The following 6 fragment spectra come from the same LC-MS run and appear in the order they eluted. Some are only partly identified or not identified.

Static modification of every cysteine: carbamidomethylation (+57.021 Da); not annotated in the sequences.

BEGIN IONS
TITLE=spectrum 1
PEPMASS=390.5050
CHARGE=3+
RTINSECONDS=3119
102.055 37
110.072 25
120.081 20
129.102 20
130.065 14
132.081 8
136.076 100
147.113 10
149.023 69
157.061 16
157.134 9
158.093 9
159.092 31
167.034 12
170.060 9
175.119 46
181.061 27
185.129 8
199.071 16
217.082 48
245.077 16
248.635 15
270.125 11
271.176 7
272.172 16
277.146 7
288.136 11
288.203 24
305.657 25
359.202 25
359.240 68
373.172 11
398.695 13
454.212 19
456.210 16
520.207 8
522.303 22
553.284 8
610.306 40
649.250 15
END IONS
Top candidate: DEEWGGHSPR
Conf.: firm
Mods: none | Formula: C49H68N16O18
Matched peaks: 175.119: y(1), 272.172: y(2), 359.202: y(3), 248.635: y(4)(2+), 553.284: y(5), 277.146: y(5)(2+), 610.306: y(6), 305.657: y(6)(2+), 398.695: y(7)(2+), 245.077: b(2), 158.093: y(1)-NH3, 454.212: y(8)-H2O(2+), 217.082: a(2), 102.055: imm E, 110.072: imm H, 159.092: imm W

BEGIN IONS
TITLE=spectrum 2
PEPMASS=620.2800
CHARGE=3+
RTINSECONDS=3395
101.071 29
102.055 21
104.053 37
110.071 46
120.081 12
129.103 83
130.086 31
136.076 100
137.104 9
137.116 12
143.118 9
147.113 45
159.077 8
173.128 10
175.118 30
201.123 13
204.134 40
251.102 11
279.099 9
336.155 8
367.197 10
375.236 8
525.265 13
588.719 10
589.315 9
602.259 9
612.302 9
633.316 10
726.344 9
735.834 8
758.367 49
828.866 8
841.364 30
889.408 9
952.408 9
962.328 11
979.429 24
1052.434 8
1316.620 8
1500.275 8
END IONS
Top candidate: KTGVAGEDMQDNSGTYGK isolated at M+1
Conf.: fair
Close rivals: KTGVAGEDMQ(+0.98)DNSGTYGK (speculative)
The extra dalton could be deamidation or an isotope peak.
Matched peaks under the best match: 147.113: y(1), 204.134: y(2), 367.197: y(3), 525.265: y(5), 612.302: y(6), 726.344: y(7), 841.364: y(8), 758.367: b(8), 889.408: b(9), 129.103: y(1)-H2O, 130.086: y(1)-NH3, 952.408: y(9)-NH3, 159.077: internal-TG, 101.071: imm Q, 102.055: imm E, 104.053: imm M, 136.076: imm Y

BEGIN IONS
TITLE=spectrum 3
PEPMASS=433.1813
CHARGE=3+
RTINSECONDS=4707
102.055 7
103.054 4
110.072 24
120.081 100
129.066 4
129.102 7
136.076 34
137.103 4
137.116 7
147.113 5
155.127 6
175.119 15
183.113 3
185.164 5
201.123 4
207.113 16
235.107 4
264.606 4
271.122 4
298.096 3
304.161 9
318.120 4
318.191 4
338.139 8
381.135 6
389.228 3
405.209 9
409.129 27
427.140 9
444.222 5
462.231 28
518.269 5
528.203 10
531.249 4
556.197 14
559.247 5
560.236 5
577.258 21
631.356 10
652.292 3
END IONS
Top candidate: ECHFFN(+0.98)GTER
Conf.: firm
Mods: deamidation on N6 | Formula: C55H76N16O19S
Matched peaks: 175.119: y(1), 304.161: y(2), 405.209: y(3), 462.231: y(4), 577.258: y(5), 427.140: b(3), 444.222: y(4)-H2O, 559.247: y(5)-H2O, 560.236: y(5)-NH3, 409.129: b(3)-H2O, 556.197: b(4)-H2O, 102.055: a(1), 298.096: internal-CH, 110.072: imm H, 120.081: imm F

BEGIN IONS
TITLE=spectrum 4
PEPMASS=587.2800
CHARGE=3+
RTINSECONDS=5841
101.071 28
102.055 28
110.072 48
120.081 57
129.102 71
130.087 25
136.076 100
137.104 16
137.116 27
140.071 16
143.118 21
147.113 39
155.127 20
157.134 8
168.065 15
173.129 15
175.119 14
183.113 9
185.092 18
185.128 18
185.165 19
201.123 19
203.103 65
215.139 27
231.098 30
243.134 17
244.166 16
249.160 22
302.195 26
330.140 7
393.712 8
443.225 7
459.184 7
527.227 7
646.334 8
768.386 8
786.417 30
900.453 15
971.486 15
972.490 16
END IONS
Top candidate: TESNQEVANPEHYIK isolated at M+1
Conf.: tentative
Close rivals: TESN(+0.98)QEVANPEHYIK (speculative); TESNQ(+0.98)EVANPEHYIK (speculative)
Matched peaks under the best match: 147.113: y(1), 786.417: y(6), 393.712: y(6)(2+), 900.453: y(7), 971.486: y(8), 231.098: b(2), 129.102: y(1)-H2O, 130.087: y(1)-NH3, 203.103: a(2), 330.140: internal-SNQ, 459.184: internal-ESNQ, 527.227: internal-PEHY, 101.071: imm Q, 102.055: imm E, 110.072: imm H, 136.076: imm Y, 972.490: y(8) 13C

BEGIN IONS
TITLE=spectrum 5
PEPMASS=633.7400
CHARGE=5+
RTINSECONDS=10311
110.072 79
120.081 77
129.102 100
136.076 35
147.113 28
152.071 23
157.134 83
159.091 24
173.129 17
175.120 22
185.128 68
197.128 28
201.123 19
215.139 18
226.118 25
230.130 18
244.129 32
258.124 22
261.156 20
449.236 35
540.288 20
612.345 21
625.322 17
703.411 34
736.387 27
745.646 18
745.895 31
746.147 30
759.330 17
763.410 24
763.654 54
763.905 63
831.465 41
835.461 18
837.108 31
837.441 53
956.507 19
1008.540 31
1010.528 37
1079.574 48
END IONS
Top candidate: IALDKNPETRPSAAQLLEHPFVSSITSNK isolated at M+1
Conf.: tentative
Close rivals: IALDKN(+0.98)PETRPSAAQLLEHPFVSSITSNK (speculative); IALDKNPETRPSAAQ(+0.98)LLEHPFVSSITSNK (speculative)
Matched peaks under the best match: 147.113: y(1), 261.156: y(2), 449.236: y(4), 736.387: y(7), 835.461: y(8), 1079.574: y(10), 540.288: y(10)(2+), 837.108: y(23)(3+), 185.128: b(2), 129.102: y(1)-H2O, 244.129: y(2)-NH3, 157.134: a(2), 173.129: internal-SI-CO, 197.128: internal-IT-H2O, 201.123: internal-SI, 215.139: internal-IT, 110.072: imm H, 120.081: imm F, 837.441: y(23)(3+) 13C

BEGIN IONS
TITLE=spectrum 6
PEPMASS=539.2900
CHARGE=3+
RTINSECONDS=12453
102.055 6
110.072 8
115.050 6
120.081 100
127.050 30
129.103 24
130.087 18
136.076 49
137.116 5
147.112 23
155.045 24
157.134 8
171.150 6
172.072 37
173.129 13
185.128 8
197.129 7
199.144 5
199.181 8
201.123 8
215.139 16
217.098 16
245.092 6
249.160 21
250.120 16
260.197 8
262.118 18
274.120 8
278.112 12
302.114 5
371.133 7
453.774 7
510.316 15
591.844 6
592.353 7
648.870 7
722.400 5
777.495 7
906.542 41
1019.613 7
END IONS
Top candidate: GNFNYIEFTRILK isolated at M+1
Conf.: fair
Close rivals: GN(+0.98)FNYIEFTRILK (speculative)
The extra dalton could be deamidation or an isotope peak.
Matched peaks under the best match: 147.112: y(1), 260.197: y(2), 777.495: y(6), 906.542: y(7), 453.774: y(7)(2+), 1019.613: y(8), 510.316: y(8)(2+), 591.844: y(9)(2+), 648.870: y(10)(2+), 722.400: y(11)(2+), 172.072: b(2), 129.103: y(1)-H2O, 130.087: y(1)-NH3, 155.045: b(2)-NH3, 302.114: b(3)-NH3, 250.120: internal-NY-CO, 262.118: internal-NF, 278.112: internal-NY, 102.055: imm E, 120.081: imm F, 136.076: imm Y

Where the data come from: Biological source: Homo sapiens. Sample details: material: formalin-fixed paraffin-embedded tumor tissue; clinical group: diffuse large B-cell lymphoma; mixed: patient tumor and super-SILAC cell line standard; extract: tryptic peptides, strong anion exchange fractionation. Cleaved with trypsin. The fragmentation method was HCD.